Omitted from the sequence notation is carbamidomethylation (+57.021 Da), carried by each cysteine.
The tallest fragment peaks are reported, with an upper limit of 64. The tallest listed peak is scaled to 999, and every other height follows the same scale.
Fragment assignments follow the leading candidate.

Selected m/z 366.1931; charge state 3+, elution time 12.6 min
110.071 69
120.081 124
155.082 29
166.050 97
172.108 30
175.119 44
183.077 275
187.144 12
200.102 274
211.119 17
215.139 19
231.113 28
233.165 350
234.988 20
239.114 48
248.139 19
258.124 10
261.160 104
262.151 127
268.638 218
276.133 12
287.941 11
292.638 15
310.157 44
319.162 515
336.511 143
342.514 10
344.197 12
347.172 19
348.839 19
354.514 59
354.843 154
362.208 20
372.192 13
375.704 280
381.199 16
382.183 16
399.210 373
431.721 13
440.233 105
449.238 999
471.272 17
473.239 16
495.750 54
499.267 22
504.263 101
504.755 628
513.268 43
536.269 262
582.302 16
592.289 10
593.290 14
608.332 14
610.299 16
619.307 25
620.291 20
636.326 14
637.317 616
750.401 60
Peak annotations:
  175.119 y1
  262.151 y2
  399.210 y3
  536.269 y4
  268.638 y4++
  637.317 y5
  319.162 y5++
  750.401 y6
  375.704 y6++
  449.238 y7++
  513.268 y8++
  342.514 y8+++
  200.102 b2
  347.172 b3
  381.199 y3-H2O
  382.183 y3-NH3
  619.307 y5-H2O
  620.291 y5-NH3
  310.157 y5-H2O++
  440.233 y7-H2O++
  504.263 y8-H2O++
  504.755 y8-NH3++
  183.077 b2-NH3
  172.108 a2
  187.144 internal IT-CO
  211.119 internal TH-CO
  215.139 internal IT
  233.165 internal FI-CO
  239.114 internal TH
  248.139 internal QF-CO
  261.160 internal FI
  276.133 internal QF
  344.197 internal FIT-H2O
  362.208 internal FIT
  499.267 internal FITH
  110.071 imm(H)
  120.081 imm(F)
Call: AQFITHHSR
How sure: confident
PTMs: none | Molecular formula: C48H73N17O13 | Precursor error: +0.1 ppm | Explained intensity: 88% | Bond coverage: 8 of 8 | Observed mass: 1095.557 Da

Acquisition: Sample conditions: run type: standard. The experiment used HCD for fragmentation. The peptides are synthetic standards.